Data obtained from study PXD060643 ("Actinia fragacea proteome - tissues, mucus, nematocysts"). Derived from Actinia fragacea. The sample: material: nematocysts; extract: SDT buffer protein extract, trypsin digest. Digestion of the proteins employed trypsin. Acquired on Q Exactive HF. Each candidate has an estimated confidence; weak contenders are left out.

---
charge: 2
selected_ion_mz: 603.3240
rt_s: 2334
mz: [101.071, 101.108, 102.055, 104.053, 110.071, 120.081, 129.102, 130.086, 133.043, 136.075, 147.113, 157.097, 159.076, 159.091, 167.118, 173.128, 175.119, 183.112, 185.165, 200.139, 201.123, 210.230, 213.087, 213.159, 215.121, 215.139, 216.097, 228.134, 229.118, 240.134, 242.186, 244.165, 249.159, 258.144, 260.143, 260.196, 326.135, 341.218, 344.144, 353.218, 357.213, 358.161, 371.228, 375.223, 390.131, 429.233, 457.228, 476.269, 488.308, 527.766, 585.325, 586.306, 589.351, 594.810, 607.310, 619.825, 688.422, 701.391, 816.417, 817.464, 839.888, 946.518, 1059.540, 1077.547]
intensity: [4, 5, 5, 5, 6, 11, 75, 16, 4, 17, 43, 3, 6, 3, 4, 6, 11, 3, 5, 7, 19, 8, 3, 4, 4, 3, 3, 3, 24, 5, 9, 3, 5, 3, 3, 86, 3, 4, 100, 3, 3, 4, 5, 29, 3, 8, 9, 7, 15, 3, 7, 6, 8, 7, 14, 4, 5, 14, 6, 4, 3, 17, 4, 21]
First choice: KMEEVLSELK
ID confidence: high, 99%
Modified residues: none
Calculated mass: 1204.6373 Da
Matched intensity: 44%
Peak annotations:
m/z 147.113: y1
m/z 260.196: y2
m/z 476.269: y4
m/z 589.351: y5
m/z 688.422: y6
m/z 817.464: y7
m/z 1077.547: y9
m/z 260.143: b2
m/z 1059.540: b9
m/z 129.102: y1-18
m/z 130.086: y1-17
m/z 242.186: y2-18
m/z 371.228: y3-18
m/z 101.108: a1
m/z 594.810: precursor-17(2+)
m/z 358.161: internal EEV
m/z 390.131: internal MEE
m/z 429.233: internal EVLS
m/z 102.055: imm. E
m/z 104.053: imm. M